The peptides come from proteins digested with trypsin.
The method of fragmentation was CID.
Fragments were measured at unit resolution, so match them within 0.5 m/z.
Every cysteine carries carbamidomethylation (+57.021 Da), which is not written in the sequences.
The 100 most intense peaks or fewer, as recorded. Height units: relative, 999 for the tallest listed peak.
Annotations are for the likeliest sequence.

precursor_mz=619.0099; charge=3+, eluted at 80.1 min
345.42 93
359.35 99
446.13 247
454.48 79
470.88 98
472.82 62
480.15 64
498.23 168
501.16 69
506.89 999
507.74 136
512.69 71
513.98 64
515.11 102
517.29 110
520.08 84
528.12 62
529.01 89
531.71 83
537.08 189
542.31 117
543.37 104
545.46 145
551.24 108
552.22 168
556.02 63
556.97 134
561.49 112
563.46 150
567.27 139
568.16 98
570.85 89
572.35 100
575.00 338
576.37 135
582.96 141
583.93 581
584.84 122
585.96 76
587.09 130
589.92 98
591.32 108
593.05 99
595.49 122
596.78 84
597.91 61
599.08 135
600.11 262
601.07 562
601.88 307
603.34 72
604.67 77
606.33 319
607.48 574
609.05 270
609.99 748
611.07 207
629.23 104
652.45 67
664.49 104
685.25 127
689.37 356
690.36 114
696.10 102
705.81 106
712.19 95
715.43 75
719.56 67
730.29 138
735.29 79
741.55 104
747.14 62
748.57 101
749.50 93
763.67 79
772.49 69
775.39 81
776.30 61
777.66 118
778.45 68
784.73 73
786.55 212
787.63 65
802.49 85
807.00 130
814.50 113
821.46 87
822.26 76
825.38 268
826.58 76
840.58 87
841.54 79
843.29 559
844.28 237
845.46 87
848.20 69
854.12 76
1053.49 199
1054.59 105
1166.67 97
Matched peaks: 446.13 y4, 689.37 y6 +NE, 506.89 y9(2+) +PLL, 563.46 y10(2+) +L, 786.55 y14(2+), 629.23 b6, 730.29 b7 +T, 843.29 b8 +L, 470.88 b9(2+) +P, 1053.49 b10 +L, 583.93 b11(2+) +L, 712.19 b7-H2O, 575.00 b11-H2O(2+) or y5, 690.36 y6 M+1, 844.28 b8 M+1, 1054.59 b10 M+1
Peptide: GLLTDETLPLLNESALR
Posterior probability: 99%
PTMs: none | Theoretical neutral mass: 1854.0098 Da | Precursor error: -1.1 ppm | Backbone bonds with an ion: 8 of 16 | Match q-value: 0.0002 | Measured neutral mass: 1854.008 Da